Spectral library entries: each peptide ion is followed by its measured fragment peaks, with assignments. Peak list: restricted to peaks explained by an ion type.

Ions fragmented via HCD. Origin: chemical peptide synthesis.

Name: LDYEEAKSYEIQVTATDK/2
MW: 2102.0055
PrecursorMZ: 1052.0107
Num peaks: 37
129.1023 594 y1-H2O
130.0862 151 y1-NH3
136.0758 999 Imm-Y
147.1126 264 y1
173.0920 106 internal TA
200.1391 159 internal AK
201.1225 118 a2
229.1181 309 b2
242.1496 105 internal IQ
251.1028 335 internal SY
259.0923 166 internal EE
262.1397 313 y2
265.1177 231 internal YE-CO
279.0981 158 internal DY
293.1126 440 internal YE
330.1288 114 internal EEA
363.1867 372 y3
380.1445 329 internal SYE
392.1814 197 b3
408.1376 136 internal DYE
416.2114 121 y4-H2O
422.1544 225 internal YEE
434.2240 325 y4
493.2320 167 a4
521.2213 124 b4
535.2729 433 y5
537.1807 119 internal DYEE
634.3455 147 y6
650.2672 104 b5
721.3077 96 b6
745.3668 105 y7-NH3
762.3989 127 y7
875.4851 115 y8
936.4286 111 b8
1004.5220 103 y9
1228.5428 126 b10
1254.6083 159 y11
Estimated probability: 0.99